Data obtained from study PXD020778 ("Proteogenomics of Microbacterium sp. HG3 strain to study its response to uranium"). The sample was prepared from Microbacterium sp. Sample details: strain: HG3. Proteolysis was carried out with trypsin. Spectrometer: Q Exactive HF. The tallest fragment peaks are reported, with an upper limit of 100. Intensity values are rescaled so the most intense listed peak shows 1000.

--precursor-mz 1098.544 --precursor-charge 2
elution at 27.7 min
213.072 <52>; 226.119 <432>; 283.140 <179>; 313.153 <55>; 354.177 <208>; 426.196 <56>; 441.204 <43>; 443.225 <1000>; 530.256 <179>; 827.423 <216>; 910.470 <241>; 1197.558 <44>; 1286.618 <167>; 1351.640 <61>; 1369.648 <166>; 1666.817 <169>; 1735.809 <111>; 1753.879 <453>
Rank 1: AAKPQSPTEPSSTSPSLSPQGAA
Confidence in the match: 0.60
Fragment ions:
* 226.12 = internal-PQ
* 283.14 = internal-PQG
* 313.15 = internal-PQS
* 354.18 = internal-PQGA
* 426.20 = y5-NH3
* 443.23 = y5
* 530.26 = y6
* 827.42 = y9
* 910.47 = b9
* 1286.62 = y14
* 1351.64 = b14-H2O
* 1369.65 = b14
* 1666.82 = b17
* 1753.88 = b18